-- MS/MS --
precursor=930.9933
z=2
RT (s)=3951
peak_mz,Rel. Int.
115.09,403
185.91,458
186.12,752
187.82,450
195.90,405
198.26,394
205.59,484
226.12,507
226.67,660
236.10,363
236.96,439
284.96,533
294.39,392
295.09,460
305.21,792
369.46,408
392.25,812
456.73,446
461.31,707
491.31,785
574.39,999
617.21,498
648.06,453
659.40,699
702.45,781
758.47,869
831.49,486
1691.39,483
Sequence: (+304.21)-GVLQEEEDVLVNVN, probability 0.55
Observed mass: 1859.972 Da
What each peak is:
cleaved tag	305.21
b2	461.31
b3	574.39
b4	702.45
b5	831.49

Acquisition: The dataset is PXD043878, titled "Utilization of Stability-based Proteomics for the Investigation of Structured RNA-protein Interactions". The origin of the sample is Homo sapiens. Sample details: strain: LNCaP; material: nuclear lysate. The proteins were cleaved with trypsin. Instrument and fragmentation method: Orbitrap Exploris 480, HCD.